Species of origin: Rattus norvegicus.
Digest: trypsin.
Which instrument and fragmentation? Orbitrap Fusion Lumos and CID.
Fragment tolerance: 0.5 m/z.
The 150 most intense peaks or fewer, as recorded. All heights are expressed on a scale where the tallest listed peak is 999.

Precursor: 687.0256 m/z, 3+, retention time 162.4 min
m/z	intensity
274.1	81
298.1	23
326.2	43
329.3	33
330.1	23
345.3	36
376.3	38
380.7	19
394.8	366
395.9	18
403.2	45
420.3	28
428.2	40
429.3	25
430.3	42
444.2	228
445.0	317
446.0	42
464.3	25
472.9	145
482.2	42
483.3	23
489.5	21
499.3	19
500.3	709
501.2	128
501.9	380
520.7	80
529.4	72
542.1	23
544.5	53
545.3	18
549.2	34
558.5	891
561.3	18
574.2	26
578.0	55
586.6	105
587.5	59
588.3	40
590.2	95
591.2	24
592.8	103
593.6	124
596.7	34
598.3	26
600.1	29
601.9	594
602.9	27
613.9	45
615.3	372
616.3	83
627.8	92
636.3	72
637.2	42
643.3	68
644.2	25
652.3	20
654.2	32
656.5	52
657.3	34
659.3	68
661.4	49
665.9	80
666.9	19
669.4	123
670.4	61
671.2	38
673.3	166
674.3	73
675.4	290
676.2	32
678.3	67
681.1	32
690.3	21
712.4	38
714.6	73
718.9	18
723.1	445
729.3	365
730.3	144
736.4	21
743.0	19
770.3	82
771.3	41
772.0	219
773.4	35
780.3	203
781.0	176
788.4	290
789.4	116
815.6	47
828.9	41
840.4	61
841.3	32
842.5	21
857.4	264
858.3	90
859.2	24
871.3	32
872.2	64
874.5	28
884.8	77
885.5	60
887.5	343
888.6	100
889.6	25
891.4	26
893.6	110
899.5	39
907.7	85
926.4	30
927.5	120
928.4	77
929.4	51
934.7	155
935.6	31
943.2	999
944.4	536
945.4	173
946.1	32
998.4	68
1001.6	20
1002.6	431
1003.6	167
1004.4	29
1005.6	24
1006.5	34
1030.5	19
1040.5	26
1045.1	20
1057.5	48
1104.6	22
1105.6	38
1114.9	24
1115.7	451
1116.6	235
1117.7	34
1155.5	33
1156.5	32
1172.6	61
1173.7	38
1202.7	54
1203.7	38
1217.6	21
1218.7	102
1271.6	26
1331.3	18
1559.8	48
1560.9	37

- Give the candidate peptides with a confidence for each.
  (tmt)-VTC(cam)VVVDISQNDPEVR
Probability: 99%
Runners-up: nothing close

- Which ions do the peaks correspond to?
  m/z 274.1: y(2)
m/z 403.2: y(3)
m/z 500.3: y(4)
m/z 615.3: y(5)
m/z 729.3: y(6)
m/z 857.4: y(7)
m/z 472.9: y(8)^2
m/z 1057.5: y(9)
m/z 1172.6: y(10)
m/z 1271.6: y(11)
m/z 636.3: y(11)^2
m/z 329.3: b(1)
m/z 430.3: b(2)
m/z 590.2: b(3)
m/z 788.4: b(5)
m/z 394.8: b(5)^2
m/z 887.5: b(6)
m/z 444.2: b(6)^2
m/z 1002.6: b(7)
m/z 501.9: b(7)^2
m/z 1115.7: b(8)
m/z 558.5: b(8)^2
m/z 1202.7: b(9)
m/z 601.9: b(9)^2
m/z 723.1: b(11)^2
m/z 1559.8: b(12)
m/z 780.3: b(12)^2
m/z 893.6: b(14)^2
m/z 943.2: b(15)^2
m/z 770.3: b(5)-H2O
m/z 592.8: b(9)-H2O^2
m/z 501.2: y(4)+i
m/z 591.2: b(3)+i
m/z 616.3: y(5)+i
m/z 730.3: y(6)+i
m/z 771.3: b(5)-H2O+i
m/z 789.4: b(5)+i
m/z 858.3: y(7)+i
m/z 888.6: b(6)+i
m/z 1003.6: b(7)+i
m/z 1116.6: b(8)+i
m/z 1173.7: y(10)+i
m/z 1203.7: b(9)+i
m/z 1560.9: b(12)+i

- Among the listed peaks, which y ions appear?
  y2, y3, y4, y5, y6, y7, y8, y9, y10 and y11.